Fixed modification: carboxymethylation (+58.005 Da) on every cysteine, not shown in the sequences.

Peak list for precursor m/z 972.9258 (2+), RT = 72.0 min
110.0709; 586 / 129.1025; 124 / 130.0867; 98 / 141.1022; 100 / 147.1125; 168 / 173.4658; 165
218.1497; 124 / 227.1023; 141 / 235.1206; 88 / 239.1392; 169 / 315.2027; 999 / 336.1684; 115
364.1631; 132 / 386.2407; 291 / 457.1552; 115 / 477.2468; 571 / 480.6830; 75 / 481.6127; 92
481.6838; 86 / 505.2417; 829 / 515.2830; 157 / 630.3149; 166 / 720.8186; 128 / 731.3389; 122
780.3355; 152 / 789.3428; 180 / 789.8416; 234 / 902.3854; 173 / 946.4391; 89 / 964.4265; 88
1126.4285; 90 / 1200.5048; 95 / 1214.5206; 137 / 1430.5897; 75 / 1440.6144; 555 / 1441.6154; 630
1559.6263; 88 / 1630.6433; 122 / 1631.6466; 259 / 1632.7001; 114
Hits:
1. [+27.9949]-LPEHPEGGEPEDDEAPAK (medium)
Measured neutral mass: 1943.837 Da
Fragment ions: 110.0709 = immonium H, 129.1025 = y1-H2O, 130.0867 = y1-NH3, 147.1125 = y1, 218.1497 = y2, 227.1023 = internal PE, 235.1206 = internal HP, 239.1392 = b2, 315.2027 = y3, 364.1631 = internal PEH, 386.2407 = y4, 457.1552 = internal PEDD, 477.2468 = a4, 505.2417 = b4, 515.2830 = y5, 630.3149 = y6, 720.8186 = y14²⁺, 731.3389 = b6, 780.3355 = y15-H2O²⁺, 789.3428 = y15²⁺, 789.8416 = y15²⁺ isotope, 902.3854 = y17²⁺, 964.4265 = precursor-NH3²⁺, 1200.5048 = b11, 1214.5206 = y12, 1430.5897 = b13, 1440.6144 = y14, 1441.6154 = y14 isotope, 1559.6263 = b14, 1630.6433 = b15

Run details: The biological material was derived from Homo sapiens. Conditions of this sample: material: immortalized podocytes, streptavidin pulldown; treatment: BioID bait Rac1; genotype: wild type. The proteins had been digested by trypsin. For these measurements the instrument was Orbitrap Fusion.